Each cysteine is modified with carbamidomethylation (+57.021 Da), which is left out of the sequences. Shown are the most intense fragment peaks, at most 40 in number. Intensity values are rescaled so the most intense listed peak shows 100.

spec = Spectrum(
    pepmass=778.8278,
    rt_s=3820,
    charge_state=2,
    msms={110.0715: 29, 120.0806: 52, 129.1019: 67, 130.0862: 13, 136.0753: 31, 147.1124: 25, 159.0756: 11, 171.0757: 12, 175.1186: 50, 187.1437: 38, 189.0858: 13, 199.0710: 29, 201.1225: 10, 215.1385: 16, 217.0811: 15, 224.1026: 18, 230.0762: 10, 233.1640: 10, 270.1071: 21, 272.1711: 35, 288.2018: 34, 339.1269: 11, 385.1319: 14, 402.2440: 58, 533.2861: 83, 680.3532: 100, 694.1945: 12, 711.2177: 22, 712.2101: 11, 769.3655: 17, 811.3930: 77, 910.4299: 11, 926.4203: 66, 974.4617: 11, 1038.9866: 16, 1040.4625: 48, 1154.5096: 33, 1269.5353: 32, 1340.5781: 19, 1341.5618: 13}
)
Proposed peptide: ESADNNDMFMNLR (prob. 0.99)
Bonds covered: 11 of 12 | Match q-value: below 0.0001 | Protein: PPM-type phosphatase domain-containing protein (A0A7M7G8C3) | Position in protein: 1178-1190 | Observed mass: 1555.641 Da | Residues whose order the peaks leave open: E1-S2
Annotated peaks:
120.08 → immonium F
159.08 → SA internal
175.12 → y1
189.09 → a2
199.07 → b2-H2O
217.08 → b2
230.08 → DN internal
270.11 → b3-H2O
288.20 → y2
385.13 → b4-H2O
402.24 → y3
533.29 → y4
680.35 → y5
811.39 → y6
926.42 → y7
1040.46 → y8
1154.51 → y9
1269.54 → y10
1340.58 → y11

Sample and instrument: Organism of origin: Nasonia vitripennis. Tissues crushed in liquid nitrogen, lysed in PBS with 0.1% SDS and protease inhibitors; 15 µg short-run SDS-PAGE, single band in-gel reduced, alkylated, trypsin-digested; label-free nanoLC-MS/MS on Q Exactive HF. Protease used: trypsin. The instrument used was Q Exactive HF.